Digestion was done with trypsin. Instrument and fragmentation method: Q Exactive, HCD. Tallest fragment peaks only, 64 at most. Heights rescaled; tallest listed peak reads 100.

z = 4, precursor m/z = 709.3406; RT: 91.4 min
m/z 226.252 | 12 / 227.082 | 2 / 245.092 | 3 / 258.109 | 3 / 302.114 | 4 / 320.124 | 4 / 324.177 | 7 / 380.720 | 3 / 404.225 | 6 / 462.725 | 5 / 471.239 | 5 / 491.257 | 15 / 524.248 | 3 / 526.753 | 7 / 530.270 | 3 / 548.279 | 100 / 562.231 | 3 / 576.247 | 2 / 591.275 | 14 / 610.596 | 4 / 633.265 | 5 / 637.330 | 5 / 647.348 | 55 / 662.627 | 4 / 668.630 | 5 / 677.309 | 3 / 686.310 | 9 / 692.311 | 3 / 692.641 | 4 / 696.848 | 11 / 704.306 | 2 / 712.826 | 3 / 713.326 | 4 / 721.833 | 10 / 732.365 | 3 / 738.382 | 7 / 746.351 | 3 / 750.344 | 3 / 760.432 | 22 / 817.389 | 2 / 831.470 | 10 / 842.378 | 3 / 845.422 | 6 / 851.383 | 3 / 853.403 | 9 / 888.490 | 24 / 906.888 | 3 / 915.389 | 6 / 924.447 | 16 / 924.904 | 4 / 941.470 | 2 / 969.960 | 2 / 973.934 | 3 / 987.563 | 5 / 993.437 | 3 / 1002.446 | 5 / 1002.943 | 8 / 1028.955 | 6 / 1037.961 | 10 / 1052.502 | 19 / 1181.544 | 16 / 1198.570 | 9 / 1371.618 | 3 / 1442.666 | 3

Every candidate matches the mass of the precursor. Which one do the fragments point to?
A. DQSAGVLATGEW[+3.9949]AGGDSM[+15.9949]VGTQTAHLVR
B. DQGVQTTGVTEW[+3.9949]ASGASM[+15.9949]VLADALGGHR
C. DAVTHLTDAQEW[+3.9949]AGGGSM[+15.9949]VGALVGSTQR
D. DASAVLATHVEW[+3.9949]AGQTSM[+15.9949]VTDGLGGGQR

Option C, DAVTHLTDAQEW[+3.9949]AGGGSM[+15.9949]VGALVGSTQR. Matching b and y ions: 0 for A, 2 for B, 30 for C and 0 for D.

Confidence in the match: 0.90
Assigned peaks:
548.279,y5
647.348,y6
888.490,y9
760.432,y7
1052.502,b10
924.447,b9
1181.544,b11
491.257,y4
591.275,b11 2+
696.848,y15 2+
1037.961,b21 2+
831.470,y8
721.833,b13 2+
853.403,b8
686.310,b12 2+
1002.943,b20 2+ iso1
738.382,b7
526.753,b10 2+
324.177,y6 2+
915.389,b18-H2O 2+
1028.955,b21-H2O 2+
404.225,y3
987.563,y10
637.330,b6
462.725,b9 2+
1002.446,b20 2+
713.326,b13-NH3 2+
302.114,int(EW[+3.9949]-H2O)
320.124,int(EW[+3.9949])
712.826,b13-H2O 2+
524.248,b5
732.365,y16 2+
530.270,y5-H2O
993.437,b20-H2O 2+
677.309,b12-H2O 2+
1371.618,b12
380.720,y7 2+
750.344,b14 2+
973.934,b19 2+
258.109,int(QE)
1442.666,b13